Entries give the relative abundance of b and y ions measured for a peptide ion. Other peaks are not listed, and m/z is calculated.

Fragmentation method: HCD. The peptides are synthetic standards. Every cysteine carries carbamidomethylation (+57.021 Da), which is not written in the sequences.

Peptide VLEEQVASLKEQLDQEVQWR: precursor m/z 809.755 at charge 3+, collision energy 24
175.12/6 = y(1)|213.16/48 = b(2)|342.20/19 = b(3)|361.20/13 = y(2)|423.22/2 = y(6)(2+)|471.24/13 = b(4)|480.73/2 = y(7)(2+)|489.26/19 = y(3)|537.27/3 = y(8)(2+)|588.33/18 = y(4)|
599.30/21 = b(5)|601.30/3 = y(9)(2+)|613.83/2 = b(11)(2+)|665.82/2 = y(10)(2+)|677.86/8 = b(12)(2+)|698.37/22 = b(6)|717.37/14 = y(5)|729.87/19 = y(11)(2+)|734.41/5 = b(13)(2+)|769.41/10 = b(7)|
786.41/12 = y(12)(2+)|791.92/6 = b(14)(2+)|829.93/38 = y(13)(2+)|845.43/17 = y(6)|855.95/3 = b(15)(2+)|856.44/8 = b(8)|865.45/100 = y(14)(2+)|914.98/49 = y(15)(2+)|920.47/8 = b(16)(2+)|960.45/23 = y(7)|
969.53/3 = b(9)|970.00/4 = b(17)(2+)|979.01/29 = y(16)(2+)|1034.03/2 = b(18)(2+)|1043.53/38 = y(17)(2+)|1073.54/10 = y(8)|1108.05/65 = y(18)(2+)|1164.60/6 = y(19)(2+)|1201.60/3 = y(9)|1226.66/2 = b(11)|
1330.64/3 = y(10)|1354.72/3 = b(12)|1458.73/1 = y(11)|1582.83/1 = b(14)

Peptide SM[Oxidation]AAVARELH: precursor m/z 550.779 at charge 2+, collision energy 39
156.08/100 = y(1)|235.07/43 = b(2)|269.16/11 = y(2)|306.11/27 = b(3)|362.71/4 = y(6)(2+)|377.15/5 = b(4)|433.75/7 = y(8)(2+)|554.30/5 = y(4)|625.34/28 = y(5)|724.41/35 = y(6)|
795.45/39 = y(7)|832.40/6 = b(8)|866.48/59 = y(8)|945.48/6 = b(9)

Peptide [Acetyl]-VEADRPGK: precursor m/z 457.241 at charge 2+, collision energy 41
147.11/16 = y(1)|204.13/20 = y(2)|229.15/6 = y(4)(2+)|271.13/15 = b(2)|286.66/2 = y(5)(2+)|301.19/60 = y(3)|322.18/5 = y(6)(2+)|342.17/1 = b(3)|386.70/1 = y(7)(2+)|457.29/54 = y(4)|
572.32/41 = y(5)|613.29/4 = b(5)|643.35/88 = y(6)|772.39/100 = y(7)

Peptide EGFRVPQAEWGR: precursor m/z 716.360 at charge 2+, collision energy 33
175.12/25 = y(1)|187.07/3 = b(2)|232.14/3 = y(2)|418.22/38 = y(3)|422.21/11 = y(7)(2+)|443.23/3 = b(8)(2+)|490.24/21 = b(4)|547.26/3 = y(4)|549.79/2 = y(9)(2+)|589.31/8 = b(5)|
618.30/8 = y(5)|651.84/84 = y(11)(2+)|746.36/3 = y(6)|814.42/9 = b(7)|843.41/100 = y(7)|885.46/10 = b(8)|942.48/26 = y(8)|1014.50/43 = b(9)|1257.60/12 = b(11)